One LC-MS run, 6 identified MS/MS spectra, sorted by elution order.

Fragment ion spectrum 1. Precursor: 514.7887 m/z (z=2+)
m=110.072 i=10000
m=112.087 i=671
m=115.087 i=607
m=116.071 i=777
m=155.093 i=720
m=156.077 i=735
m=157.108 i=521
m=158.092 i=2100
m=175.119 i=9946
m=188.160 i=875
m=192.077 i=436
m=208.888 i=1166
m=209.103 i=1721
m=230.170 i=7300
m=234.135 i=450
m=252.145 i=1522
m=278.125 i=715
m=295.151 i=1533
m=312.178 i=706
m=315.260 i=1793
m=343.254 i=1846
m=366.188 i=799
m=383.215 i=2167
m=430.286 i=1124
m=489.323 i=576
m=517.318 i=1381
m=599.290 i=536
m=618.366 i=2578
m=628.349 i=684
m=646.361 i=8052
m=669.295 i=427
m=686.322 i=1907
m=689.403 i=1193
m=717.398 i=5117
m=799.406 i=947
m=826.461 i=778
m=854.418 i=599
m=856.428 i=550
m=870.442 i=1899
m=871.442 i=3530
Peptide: (+229.16)-ISSEAHR [99%]
Monoisotopic mass: 1027.5613 Da | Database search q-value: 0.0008
Fragment annotation:
m=110.072 i=10000 [Imm-H]
m=112.087 i=671 [Imm-R-NH3]
m=115.087 i=607 [?]
m=116.071 i=777 [?]
m=155.093 i=720 [?]
m=156.077 i=735 [?]
m=157.108 i=521 [y1-H2O+]
m=158.092 i=2100 [y1-NH3+]
m=175.119 i=9946 [y1+]
m=188.160 i=875 [?]
m=192.077 i=436 [?]
m=208.888 i=1166 [?]
m=209.103 i=1721 [internal AH]
m=230.170 i=7300 [cleaved tag]
m=234.135 i=450 [?]
m=252.145 i=1522 [?]
m=278.125 i=715 [?]
m=295.151 i=1533 [y2-NH3+]
m=312.178 i=706 [y2+]
m=315.260 i=1793 [a1+]
m=343.254 i=1846 [b1+]
m=366.188 i=799 [y3-NH3+]
m=383.215 i=2167 [y3+]
m=430.286 i=1124 [b2+]
m=489.323 i=576 [a3+]
m=517.318 i=1381 [b3+]
m=599.290 i=536 [y5+]
m=618.366 i=2578 [a4+]
m=628.349 i=684 [b4-H2O+]
m=646.361 i=8052 [b4+]
m=669.295 i=427 [y6-NH3+]
m=686.322 i=1907 [y6+]
m=689.403 i=1193 [a5+]
m=717.398 i=5117 [b5+]
m=799.406 i=947 [?]
m=826.461 i=778 [?]
m=854.418 i=599 [?]
m=856.428 i=550 [?]
m=870.442 i=1899 [?]
m=871.442 i=3530 [?]

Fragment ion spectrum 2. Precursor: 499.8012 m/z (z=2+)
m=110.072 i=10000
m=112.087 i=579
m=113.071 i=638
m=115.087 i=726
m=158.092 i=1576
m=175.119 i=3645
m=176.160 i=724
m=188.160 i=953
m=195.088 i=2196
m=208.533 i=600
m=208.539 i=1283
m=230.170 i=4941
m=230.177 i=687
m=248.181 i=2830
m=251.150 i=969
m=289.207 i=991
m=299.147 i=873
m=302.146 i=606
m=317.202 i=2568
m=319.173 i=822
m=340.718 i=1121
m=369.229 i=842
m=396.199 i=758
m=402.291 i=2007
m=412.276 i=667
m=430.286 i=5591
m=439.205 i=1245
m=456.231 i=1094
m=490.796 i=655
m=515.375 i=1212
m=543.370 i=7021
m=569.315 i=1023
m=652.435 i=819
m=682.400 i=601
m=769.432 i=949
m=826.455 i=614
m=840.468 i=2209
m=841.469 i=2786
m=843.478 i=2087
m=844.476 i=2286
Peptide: (+229.16)-SIIHGSR [99%]
Monoisotopic mass: 997.5872 Da | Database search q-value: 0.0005
Fragment annotation:
m=110.072 i=10000 [Imm-H]
m=112.087 i=579 [Imm-R-NH3]
m=113.071 i=638 [?]
m=115.087 i=726 [?]
m=158.092 i=1576 [y1-NH3+]
m=175.119 i=3645 [y1+]
m=176.160 i=724 [?]
m=188.160 i=953 [?]
m=195.088 i=2196 [internal HG]
m=208.533 i=600 [?]
m=208.539 i=1283 [?]
m=230.170 i=4941 [cleaved tag]
m=230.177 i=687 [?]
m=248.181 i=2830 [?]
m=251.150 i=969 [internal IH]
m=289.207 i=991 [a1+]
m=299.147 i=873 [?]
m=302.146 i=606 [y3-NH3+]
m=317.202 i=2568 [b1+]
m=319.173 i=822 [y3+]
m=340.718 i=1121 [b4++]
m=369.229 i=842 [b5++]
m=396.199 i=758 [?]
m=402.291 i=2007 [a2+]
m=412.276 i=667 [b2-H2O+]
m=430.286 i=5591 [b2+]
m=439.205 i=1245 [y4-NH3+]
m=456.231 i=1094 [y4+]
m=490.796 i=655 [precursor-H2O++]
m=515.375 i=1212 [a3+]
m=543.370 i=7021 [b3+]
m=569.315 i=1023 [y5+]
m=652.435 i=819 [?]
m=682.400 i=601 [y6+]
m=769.432 i=949 [?]
m=826.455 i=614 [?]
m=840.468 i=2209 [?]
m=841.469 i=2786 [?]
m=843.478 i=2087 [?]
m=844.476 i=2286 [?]

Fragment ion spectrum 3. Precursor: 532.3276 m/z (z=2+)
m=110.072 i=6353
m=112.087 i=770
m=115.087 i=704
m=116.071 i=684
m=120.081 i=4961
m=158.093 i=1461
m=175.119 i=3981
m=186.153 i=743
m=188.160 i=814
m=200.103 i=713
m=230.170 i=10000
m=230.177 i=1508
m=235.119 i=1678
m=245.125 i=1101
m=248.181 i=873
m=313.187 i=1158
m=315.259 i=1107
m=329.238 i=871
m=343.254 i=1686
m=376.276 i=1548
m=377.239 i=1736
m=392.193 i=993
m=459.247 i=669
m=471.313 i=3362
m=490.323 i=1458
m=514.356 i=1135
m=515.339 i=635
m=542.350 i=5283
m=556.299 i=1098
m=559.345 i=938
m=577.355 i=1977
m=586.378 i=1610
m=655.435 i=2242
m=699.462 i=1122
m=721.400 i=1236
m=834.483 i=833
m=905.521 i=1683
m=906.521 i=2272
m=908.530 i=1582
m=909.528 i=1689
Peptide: (+229.16)-LQAIFSR [99%]
Monoisotopic mass: 1062.6389 Da | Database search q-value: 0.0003
Fragment annotation:
m=110.072 i=6353 [?]
m=112.087 i=770 [Imm-R-NH3]
m=115.087 i=704 [?]
m=116.071 i=684 [?]
m=120.081 i=4961 [Imm-F]
m=158.093 i=1461 [y1-NH3+]
m=175.119 i=3981 [y1+]
m=186.153 i=743 [?]
m=188.160 i=814 [?]
m=200.103 i=713 [?]
m=230.170 i=10000 [cleaved tag]
m=230.177 i=1508 [?]
m=235.119 i=1678 [?]
m=245.125 i=1101 [y2-NH3+]
m=248.181 i=873 [?]
m=313.187 i=1158 [internal QAI]
m=315.259 i=1107 [a1+]
m=329.238 i=871 [?]
m=343.254 i=1686 [b1+]
m=376.276 i=1548 [?]
m=377.239 i=1736 [?]
m=392.193 i=993 [y3-NH3+]
m=459.247 i=669 [?]
m=471.313 i=3362 [b2+]
m=490.323 i=1458 [?]
m=514.356 i=1135 [a3+]
m=515.339 i=635 [?]
m=542.350 i=5283 [b3+]
m=556.299 i=1098 [?]
m=559.345 i=938 [?]
m=577.355 i=1977 [?]
m=586.378 i=1610 [?]
m=655.435 i=2242 [b4+]
m=699.462 i=1122 [?]
m=721.400 i=1236 [y6+]
m=834.483 i=833 [?]
m=905.521 i=1683 [?]
m=906.521 i=2272 [?]
m=908.530 i=1582 [?]
m=909.528 i=1689 [?]

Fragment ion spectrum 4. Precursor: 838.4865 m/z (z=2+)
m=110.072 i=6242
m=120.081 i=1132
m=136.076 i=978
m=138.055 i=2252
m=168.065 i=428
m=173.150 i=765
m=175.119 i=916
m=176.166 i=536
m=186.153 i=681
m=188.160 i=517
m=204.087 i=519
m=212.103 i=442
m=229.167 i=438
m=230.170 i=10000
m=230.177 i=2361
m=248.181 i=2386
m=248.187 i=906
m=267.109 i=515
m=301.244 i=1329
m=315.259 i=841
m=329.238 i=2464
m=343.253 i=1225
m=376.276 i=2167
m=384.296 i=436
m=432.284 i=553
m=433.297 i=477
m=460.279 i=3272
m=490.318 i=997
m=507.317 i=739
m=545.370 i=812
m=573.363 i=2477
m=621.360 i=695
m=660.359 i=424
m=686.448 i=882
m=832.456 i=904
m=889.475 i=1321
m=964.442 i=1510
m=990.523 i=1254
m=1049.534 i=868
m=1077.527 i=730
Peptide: (+229.16)-VMIITGPNMGGK(+229.16) [99%]
Monoisotopic mass: 1674.9567 Da | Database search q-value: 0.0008
Fragment annotation:
m=110.072 i=6242 [?]
m=120.081 i=1132 [?]
m=136.076 i=978 [?]
m=138.055 i=2252 [?]
m=168.065 i=428 [?]
m=173.150 i=765 [?]
m=175.119 i=916 [?]
m=176.166 i=536 [?]
m=186.153 i=681 [?]
m=188.160 i=517 [?]
m=204.087 i=519 [?]
m=212.103 i=442 [?]
m=229.167 i=438 [?]
m=230.170 i=10000 [cleaved tag]
m=230.177 i=2361 [?]
m=248.181 i=2386 [?]
m=248.187 i=906 [?]
m=267.109 i=515 [?]
m=301.244 i=1329 [a1+]
m=315.259 i=841 [?]
m=329.238 i=2464 [b1+]
m=343.253 i=1225 [?]
m=376.276 i=2167 [y1+]
m=384.296 i=436 [?]
m=432.284 i=553 [a2+]
m=433.297 i=477 [y2+]
m=460.279 i=3272 [b2+]
m=490.318 i=997 [y3+]
m=507.317 i=739 [?]
m=545.370 i=812 [a3+]
m=573.363 i=2477 [b3+]
m=621.360 i=695 [y4+]
m=660.359 i=424 [?]
m=686.448 i=882 [b4+]
m=832.456 i=904 [y6+]
m=889.475 i=1321 [y7+]
m=964.442 i=1510 [?]
m=990.523 i=1254 [y8+]
m=1049.534 i=868 [?]
m=1077.527 i=730 [?]

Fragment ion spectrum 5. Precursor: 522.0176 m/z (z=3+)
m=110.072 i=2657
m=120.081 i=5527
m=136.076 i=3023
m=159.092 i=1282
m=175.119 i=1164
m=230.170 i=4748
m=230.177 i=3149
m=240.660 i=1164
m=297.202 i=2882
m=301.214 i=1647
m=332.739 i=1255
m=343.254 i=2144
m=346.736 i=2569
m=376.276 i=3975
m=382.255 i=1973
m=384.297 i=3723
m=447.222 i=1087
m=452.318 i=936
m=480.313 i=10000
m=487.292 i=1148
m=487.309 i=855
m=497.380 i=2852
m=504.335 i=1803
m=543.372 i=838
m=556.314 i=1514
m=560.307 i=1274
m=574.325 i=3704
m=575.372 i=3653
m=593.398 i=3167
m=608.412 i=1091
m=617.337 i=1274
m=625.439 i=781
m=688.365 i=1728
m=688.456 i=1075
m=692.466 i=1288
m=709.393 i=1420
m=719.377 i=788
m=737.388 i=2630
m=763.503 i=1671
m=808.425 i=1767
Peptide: (+229.16)-LHIVALIAQK(+229.16) [99%]
Monoisotopic mass: 1563.0278 Da | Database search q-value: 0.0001
Fragment annotation:
m=110.072 i=2657 [Imm-H]
m=120.081 i=5527 [?]
m=136.076 i=3023 [?]
m=159.092 i=1282 [?]
m=175.119 i=1164 [?]
m=230.170 i=4748 [cleaved tag]
m=230.177 i=3149 [?]
m=240.660 i=1164 [b2++]
m=297.202 i=2882 [b3++]
m=301.214 i=1647 [?]
m=332.739 i=1255 [?]
m=343.254 i=2144 [b1+]
m=346.736 i=2569 [b4++]
m=376.276 i=3975 [y1+]
m=382.255 i=1973 [b5++]
m=384.297 i=3723 [?]
m=447.222 i=1087 [?]
m=452.318 i=936 [a2+]
m=480.313 i=10000 [b2+]
m=487.292 i=1148 [?]
m=487.309 i=855 [y2-NH3+]
m=497.380 i=2852 [?]
m=504.335 i=1803 [y2+]
m=543.372 i=838 [?]
m=556.314 i=1514 [?]
m=560.307 i=1274 [?]
m=574.325 i=3704 [?]
m=575.372 i=3653 [y3+]
m=593.398 i=3167 [b3+]
m=608.412 i=1091 [?]
m=617.337 i=1274 [?]
m=625.439 i=781 [?]
m=688.365 i=1728 [?]
m=688.456 i=1075 [y4+]
m=692.466 i=1288 [b4+]
m=709.393 i=1420 [?]
m=719.377 i=788 [?]
m=737.388 i=2630 [?]
m=763.503 i=1671 [b5+]
m=808.425 i=1767 [?]

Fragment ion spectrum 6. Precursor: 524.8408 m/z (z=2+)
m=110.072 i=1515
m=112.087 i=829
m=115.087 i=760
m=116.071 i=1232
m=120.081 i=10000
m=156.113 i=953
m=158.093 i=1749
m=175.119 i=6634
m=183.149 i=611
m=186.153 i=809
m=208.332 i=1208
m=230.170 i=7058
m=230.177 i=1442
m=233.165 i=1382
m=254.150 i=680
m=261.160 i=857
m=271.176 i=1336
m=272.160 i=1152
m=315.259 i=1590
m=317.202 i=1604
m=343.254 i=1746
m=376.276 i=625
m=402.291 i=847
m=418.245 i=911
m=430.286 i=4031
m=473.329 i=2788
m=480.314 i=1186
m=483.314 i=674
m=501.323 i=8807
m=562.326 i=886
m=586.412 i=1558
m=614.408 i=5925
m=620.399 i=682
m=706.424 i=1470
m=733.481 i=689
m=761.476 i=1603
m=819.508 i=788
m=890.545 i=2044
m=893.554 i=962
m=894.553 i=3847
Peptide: (+229.16)-LSAIFLR [99%]
Monoisotopic mass: 1047.6644 Da | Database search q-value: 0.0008
Fragment annotation:
m=110.072 i=1515 [?]
m=112.087 i=829 [Imm-R-NH3]
m=115.087 i=760 [?]
m=116.071 i=1232 [?]
m=120.081 i=10000 [Imm-F]
m=156.113 i=953 [?]
m=158.093 i=1749 [y1-NH3+]
m=175.119 i=6634 [y1+]
m=183.149 i=611 [?]
m=186.153 i=809 [?]
m=208.332 i=1208 [?]
m=230.170 i=7058 [cleaved tag]
m=230.177 i=1442 [?]
m=233.165 i=1382 [internal IF-CO]
m=254.150 i=680 [internal SAI-H2O]
m=261.160 i=857 [internal IF]
m=271.176 i=1336 [y2-NH3+]
m=272.160 i=1152 [internal SAI]
m=315.259 i=1590 [a1+]
m=317.202 i=1604 [?]
m=343.254 i=1746 [b1+]
m=376.276 i=625 [?]
m=402.291 i=847 [a2+]
m=418.245 i=911 [y3-NH3+]
m=430.286 i=4031 [b2+]
m=473.329 i=2788 [a3+]
m=480.314 i=1186 [?]
m=483.314 i=674 [b3-H2O+]
m=501.323 i=8807 [b3+]
m=562.326 i=886 [?]
m=586.412 i=1558 [a4+]
m=614.408 i=5925 [b4+]
m=620.399 i=682 [?]
m=706.424 i=1470 [y6+]
m=733.481 i=689 [a5+]
m=761.476 i=1603 [b5+]
m=819.508 i=788 [?]
m=890.545 i=2044 [?]
m=893.554 i=962 [?]
m=894.553 i=3847 [?]

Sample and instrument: The sample was sourced from Homo sapiens. Human cells were infected with SARS-CoV-2 and their proteome and translatome were profiled at 2, 6, 10 and 24 hours after infection. Samples were multiplexed with TMT labelling, with a bridge channel of control sample, and the pooled multiplex was fractionated by high-pH reversed-phase chromatography. Experimental condition: run type: fraction series; material: cells; fraction: 8. The peptides result from digestion with trypsin. Spectra were recorded on Q Exactive HF using HCD fragmentation.